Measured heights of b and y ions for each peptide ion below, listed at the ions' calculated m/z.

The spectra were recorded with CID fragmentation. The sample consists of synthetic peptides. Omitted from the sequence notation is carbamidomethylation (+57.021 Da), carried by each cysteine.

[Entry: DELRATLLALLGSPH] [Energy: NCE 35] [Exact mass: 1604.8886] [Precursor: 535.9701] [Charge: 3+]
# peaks
156.08	11 (y1+)
170.58	1 (y3++)
199.10	4 (y4++)
245.08	1 (b2+)
253.13	34 (y2+)
255.64	6 (y5++)
293.15	1 (b5++)
312.18	18 (y6++)
340.16	98 (y3+)
347.70	7 (y7++)
358.16	1 (b3+)
397.18	789 (y4+)
400.22	4 (b7++)
404.24	4 (y8++)
456.76	34 (b8++)
460.78	3 (y9++)
492.28	240 (b9++)
510.27	140 (y5+)
511.31	31 (y10++)
514.26	7 (b4+)
548.82	643 (b10++)
585.30	3 (b5+)
605.36	999 (b11++)
623.35	47 (y6+)
624.87	51 (y12++)
633.87	350 (b12++)
677.39	29 (b13++)
681.42	2 (y13++)
686.35	1 (b6+)
694.39	18 (y7+)
725.92	1 (b14++)
799.43	11 (b7+)
807.47	2 (y8+)
912.51	14 (b8+)
920.56	1 (y9+)
983.55	69 (b9+)
1092.64	1 (y11+)
1096.64	64 (b10+)
$$$$

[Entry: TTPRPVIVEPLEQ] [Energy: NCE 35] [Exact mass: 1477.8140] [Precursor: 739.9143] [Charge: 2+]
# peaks
276.12	41 (y2+)
326.69	1 (b6++)
389.20	18 (y3+)
432.77	3 (b8++)
456.26	36 (b4+)
486.26	741 (y4+)
497.29	2 (b9++)
545.82	16 (b10++)
553.31	4 (b5+)
602.36	30 (b11++)
615.30	188 (y5+)
638.87	612 (y11++)
652.38	69 (b6+)
666.88	363 (b12++)
689.39	4 (y12++)
714.37	82 (y6+)
765.46	160 (b7+)
827.45	43 (y7+)
864.53	353 (b8+)
926.52	1 (y8+)
993.57	999 (b9+)
1023.57	50 (y9+)
1090.63	9 (b10+)
1179.67	3 (y10+)
1203.71	153 (b11+)
1276.73	48 (y11+)
1332.75	229 (b12+)
$$$$

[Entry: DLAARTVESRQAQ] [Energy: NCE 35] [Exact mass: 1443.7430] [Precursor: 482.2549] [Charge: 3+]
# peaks
147.08	22 (y1+)
218.11	11 (y2+)
229.12	354 (b2+)
251.64	1 (y4++)
264.15	2 (b5++)
295.16	16 (y5++)
300.16	101 (b3+)
314.67	10 (b6++)
346.17	31 (y3+)
359.68	2 (y6++)
371.19	21 (b4+)
409.21	20 (y7++)
428.73	52 (b8++)
502.27	17 (y4+)
527.29	18 (b5+)
537.79	111 (y9++)
589.31	108 (y5+)
608.82	999 (y11++)
614.33	52 (b11++)
628.34	45 (b6+)
649.84	250 (b12++)
665.37	5 (y12++)
718.35	228 (y6+)
727.41	39 (b7+)
817.42	6 (y7+)
856.45	9 (b8+)
918.46	2 (y8+)
943.48	1 (b9+)
$$$$